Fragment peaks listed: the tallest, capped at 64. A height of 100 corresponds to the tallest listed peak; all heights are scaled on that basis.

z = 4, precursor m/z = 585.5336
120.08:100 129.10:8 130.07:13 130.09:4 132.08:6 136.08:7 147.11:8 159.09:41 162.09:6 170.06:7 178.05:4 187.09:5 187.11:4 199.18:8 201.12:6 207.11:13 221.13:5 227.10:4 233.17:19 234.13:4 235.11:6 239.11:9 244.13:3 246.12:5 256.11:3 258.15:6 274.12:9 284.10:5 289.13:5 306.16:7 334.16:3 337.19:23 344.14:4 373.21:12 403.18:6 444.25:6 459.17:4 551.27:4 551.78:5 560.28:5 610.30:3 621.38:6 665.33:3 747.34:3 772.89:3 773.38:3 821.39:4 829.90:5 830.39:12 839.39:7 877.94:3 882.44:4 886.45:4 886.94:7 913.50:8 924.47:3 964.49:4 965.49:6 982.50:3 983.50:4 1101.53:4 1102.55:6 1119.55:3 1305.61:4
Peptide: FSWFIDDVE[Dehydrated]VHTAQTHAPEK (0.20); or FSWFID[Dehydrated]DVEVHTAQTHAPEK (0.10); or FSWFIDD[Dehydrated]VEVHTAQTHAPEK (0.10)
Too few site-determining ions to place the modification firmly.
Observed mass: 2338.105 Da
Identified fragments (top candidate): imm. F 120.08, y1-H2O 129.10, y1-NH3 130.09, y1 147.11, imm. W 159.09, y3++ 187.11, a2 207.11, internal-PE 227.10, b2 235.11, internal-HT 239.11, internal-SW-CO 246.12, internal-SW-H2O 256.11, y2-H2O 258.15, internal-SW 274.12, internal-WF-CO 306.16, internal-WF 334.16, internal-IDD 344.14, y3 373.21, b3-H2O 403.18, y4 444.25, y10-H2O++ 551.27, y10-H2O++ isotope 551.78, y10++ 560.28, y12++ 665.33, y15++ 829.90, y16++ 886.45, y16++ isotope 886.94, y9-H2O 964.49, y9 982.50, y9 isotope 983.50, y10 1119.55

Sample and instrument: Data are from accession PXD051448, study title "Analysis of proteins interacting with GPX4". Biological source: Homo sapiens. Sample conditions: strain: HEK293T; material: cell lysate; genotype: overexpression of Flag-GPX4; extract: anti-Flag immunoprecipitation. Peptides were produced with trypsin as the protease. Acquisition: HCD on LTQ Orbitrap.